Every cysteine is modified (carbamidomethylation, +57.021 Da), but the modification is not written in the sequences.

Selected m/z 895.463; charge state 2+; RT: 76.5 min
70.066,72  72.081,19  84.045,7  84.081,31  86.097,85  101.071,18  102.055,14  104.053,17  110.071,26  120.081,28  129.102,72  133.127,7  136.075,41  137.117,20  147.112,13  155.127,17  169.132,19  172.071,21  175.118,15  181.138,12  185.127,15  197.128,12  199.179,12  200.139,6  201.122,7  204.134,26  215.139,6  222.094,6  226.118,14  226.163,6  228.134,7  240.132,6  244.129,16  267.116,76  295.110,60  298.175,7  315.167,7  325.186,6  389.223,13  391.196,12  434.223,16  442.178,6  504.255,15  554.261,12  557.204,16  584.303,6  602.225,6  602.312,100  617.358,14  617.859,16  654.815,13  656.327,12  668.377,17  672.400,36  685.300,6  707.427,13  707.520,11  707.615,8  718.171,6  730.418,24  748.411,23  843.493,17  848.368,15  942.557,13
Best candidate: MYFDKYVLKPATEGK [very high, 99%]
Mods: none
Chemical formula: C84H128N18O23S
Calculated mass: 1788.9120 Da
Bonds covered: 10 of 14
Protein: ATPase family AAA domain-containing protein 3A (ATAD3A, Q9NVI7)
Location: 487-501
Ions assigned: 70.07 = P immonium, 72.08 = V immonium, 84.05 = E-H2O immonium, 84.08 = K-NH3 immonium, 86.10 = L/I immonium, 102.06 = E immonium, 104.05 = M immonium, 120.08 = F immonium, 129.10 = y1-H2O, 136.08 = Y immonium, 147.11 = y1, 204.13 = y2, 244.13 = internal DK, 267.12 = a2, 295.11 = b2, 315.17 = y3-H2O, 391.20 = internal FDK, 434.22 = y4, 442.18 = b3, 554.26 = internal YFDK, 557.20 = b4, 584.30 = y6-H2O, 602.31 = y6, 617.36 = y11²⁺, 617.86 = y11²⁺ 13C, 685.30 = b5, 748.41 = y13²⁺, 843.49 = y8, 848.37 = b6, 942.56 = y9

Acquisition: The analysed material came from Homo sapiens. Conditions of this sample: strain: U2OS; material: cells; extract: nuclear fraction; method: SILAC labelling, Q Exactive. Cleaved with trypsin. Precursors were fragmented using HCD.